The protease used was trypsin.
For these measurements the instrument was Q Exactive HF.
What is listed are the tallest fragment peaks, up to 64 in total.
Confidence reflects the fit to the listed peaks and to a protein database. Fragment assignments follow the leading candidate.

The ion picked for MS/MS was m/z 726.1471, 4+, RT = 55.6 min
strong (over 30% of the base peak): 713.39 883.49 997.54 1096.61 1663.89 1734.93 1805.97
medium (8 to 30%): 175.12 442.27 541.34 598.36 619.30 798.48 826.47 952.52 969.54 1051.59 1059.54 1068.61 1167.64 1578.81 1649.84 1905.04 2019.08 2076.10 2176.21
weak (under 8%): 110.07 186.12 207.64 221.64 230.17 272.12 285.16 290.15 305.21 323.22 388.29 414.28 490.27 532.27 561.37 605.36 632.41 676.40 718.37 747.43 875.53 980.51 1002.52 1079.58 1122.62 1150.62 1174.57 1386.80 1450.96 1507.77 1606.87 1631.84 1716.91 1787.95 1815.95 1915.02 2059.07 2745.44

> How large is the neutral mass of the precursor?
By the relation M = (m/z − 1.00728) × 4, M is 2900.559 Da.

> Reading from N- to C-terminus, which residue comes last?
Arginine [R].

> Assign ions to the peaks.
mz,ion
175.12,y1
290.15,y2
532.27,y4
619.30,y5
718.37,y6
1002.52,y9
1059.54,y10
1174.57,y11
1606.87,y12
1663.89,y13
1734.93,y14
1805.97,y15
1905.04,y16
2019.08,y17
2076.10,y18
442.27,b1
221.64,b1^2
541.34,b2
598.36,b3
713.39,b4
826.47,b5
883.49,b6
997.54,b7
1096.61,b8
1167.64,b9
1716.91,y14-H2O
1787.95,y15-H2O
2059.07,y18-NH3
980.51,b7-NH3
490.27,b7-H2O^2
1079.58,b8-NH3
1150.62,b9-NH3
414.28,a1
798.48,a5
969.54,a7
1068.61,a8
272.12,int VGD
285.16,int LGN
561.37,int AGK[TMTpro]
605.36,int GK[TMTpro]D
632.41,int AAGK[TMTpro]
676.40,int AGK[TMTpro]D
110.07,Imm-H
305.21,whole tag

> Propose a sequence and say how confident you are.
[TMTpro]-HVGDLGNVAAGK[TMTpro]DGVANVSIEDR
Certainty: secure

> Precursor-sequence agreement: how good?
The theoretical m/z is 726.1473, which gives an error of -0.3 ppm.